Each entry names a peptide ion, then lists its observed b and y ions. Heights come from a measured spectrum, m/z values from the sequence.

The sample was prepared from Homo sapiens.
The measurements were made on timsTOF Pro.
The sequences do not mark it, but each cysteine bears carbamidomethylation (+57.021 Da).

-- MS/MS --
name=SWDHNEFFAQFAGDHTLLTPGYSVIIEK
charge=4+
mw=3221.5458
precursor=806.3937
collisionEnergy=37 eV
m/z (Th)	rel_int	Annotation
503.284	100	y9^2
785.946	65	y14^2
945.895	58	b16^2
276.155	57	y2
1058.979	56	b18^2
389.239	51	y3
553.808	47	y10^2
981.023	42	y18^2
1005.562	42	y9
916.358	39	b7
458.683	38	b7^2
1109.503	37	b19^2
705.299	34	b11^2
1002.437	33	b17^2
532.217	32	b8^2
567.736	31	b9^2
895.371	31	b15^2
1219.693	29	y11
502.324	29	y4
1332.777	28	y12
426.247	26	y7^2
769.328	26	b13^2
631.765	25	b10^2
871.970	25	y16^2
907.488	25	y17^2
688.424	24	y6
610.350	24	y11^2
769.290	24	b6
1134.464	23	b9
908.509	21	y8
526.204	20	b4
601.392	20	y5
717.416	20	y13^2
1080.570	14	y20^2
640.247	14	b5
1652.676	13	b14
851.487	7	y7
1262.522	7	b10
1063.427	6	b8

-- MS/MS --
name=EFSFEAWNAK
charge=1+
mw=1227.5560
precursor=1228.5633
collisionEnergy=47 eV
m/z (Th)	rel_int	Annotation
364.150	100	b3
865.420	81	y7
711.298	77	b6
332.193	64	y3
897.378	63	b7
718.352	60	y6
518.272	58	y4
952.452	56	y8
640.261	42	b5
589.309	37	y5
1082.458	27	b9

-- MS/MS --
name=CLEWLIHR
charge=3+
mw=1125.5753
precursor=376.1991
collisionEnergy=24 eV
m/z (Th)	rel_int	Annotation
538.346	100	y4
403.165	88	b3
312.178	77	y2
425.262	66	y3
362.716	58	y5^2
724.425	39	y5
274.122	25	b2
853.468	16	y6

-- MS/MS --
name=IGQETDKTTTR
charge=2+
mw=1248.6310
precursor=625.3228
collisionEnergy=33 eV
m/z (Th)	rel_int	Annotation
822.432	100	y7
721.384	72	y6
606.357	68	y5
299.171	61	b3
478.262	55	y4
529.262	43	b5
377.214	39	y3
772.384	37	b7
644.289	33	b6
1079.533	31	y9
1136.554	27	y10
1075.527	26	b10
951.474	25	y8
873.431	24	b8
428.214	22	b4

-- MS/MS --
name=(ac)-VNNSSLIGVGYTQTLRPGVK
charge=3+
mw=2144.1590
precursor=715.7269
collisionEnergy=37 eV
m/z (Th)	rel_int	Annotation
610.343	100	y11^2
770.488	71	y7
688.388	62	y13^2
945.526	52	y18^2
457.204	48	b4
400.255	44	y4
659.878	43	y12^2
669.441	42	y6
770.404	41	b7
888.504	41	y17^2
801.472	39	y15^2
256.129	36	b2
246.181	34	y2
898.547	34	y8
744.930	32	y14^2
657.320	32	b6
500.301	31	y9^2
999.595	31	y9
983.516	30	b10
581.833	29	y10^2
544.236	29	b5
1375.769	24	y13
827.426	17	b8
1002.547	16	y19^2
1219.679	15	y11
370.172	8	b3
1162.658	8	y10
556.357	6	y5

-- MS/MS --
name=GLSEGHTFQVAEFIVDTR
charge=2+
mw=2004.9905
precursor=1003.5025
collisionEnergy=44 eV
m/z (Th)	rel_int	Annotation
603.346	100	y5
490.262	65	y4
276.167	55	y2
391.194	55	y3
1324.690	47	y11
950.494	38	y8
750.414	36	y6
581.268	33	b6
1127.548	31	b11
1177.621	30	y10
879.457	28	y7
1256.591	26	b12
957.442	18	b9
682.315	17	b7
444.209	17	b5
1056.511	17	b10
1403.659	16	b13
829.384	8	b8
1425.737	8	y12
1049.563	7	y9

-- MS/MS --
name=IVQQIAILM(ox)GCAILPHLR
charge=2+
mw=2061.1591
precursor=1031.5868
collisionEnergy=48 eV
m/z (Th)	rel_int	Annotation
522.315	100	y4
635.399	60	y5
582.361	41	b5
1036.572	31	y9
653.398	23	b6
425.262	22	y3
979.551	18	y8
288.203	17	y2
879.566	17	b8
469.277	17	b4
1026.602	15	b9
1409.776	11	y12
1296.692	10	y11
748.483	10	y6
1243.654	9	b11
766.482	9	b7
819.520	9	y7
1183.607	9	y10
1314.691	9	b12
1083.623	5	b10
341.218	4	b3
1480.813	4	y13

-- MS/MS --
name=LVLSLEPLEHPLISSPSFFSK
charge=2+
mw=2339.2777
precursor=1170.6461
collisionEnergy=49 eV
m/z (Th)	rel_int	Annotation
886.430	100	y8
413.276	98	b4
1112.599	71	y10
655.403	68	b6
1475.753	57	y13
526.360	49	b5
381.213	37	y3
1209.651	37	y11
799.398	35	y7
712.366	23	y6

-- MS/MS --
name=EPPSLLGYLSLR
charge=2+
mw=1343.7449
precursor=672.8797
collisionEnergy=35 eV
m/z (Th)	rel_int	Annotation
708.404	100	y6
821.488	31	y7
1118.657	30	y10
651.382	21	y5
488.319	19	y4
934.572	19	y8
288.203	18	y2
375.235	17	y3
637.356	16	b6
324.155	15	b3
524.271	13	b5
1021.604	6	y9

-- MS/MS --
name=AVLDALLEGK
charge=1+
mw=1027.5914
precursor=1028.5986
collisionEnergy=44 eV
m/z (Th)	rel_int	Annotation
583.345	100	b6
446.261	92	y4
333.177	89	y3
630.382	83	y6
825.472	70	b8
696.429	67	b7
882.493	53	b9
745.409	38	y7
858.493	36	y8
559.345	21	y5
399.224	20	b4
470.261	17	b5
957.562	17	y9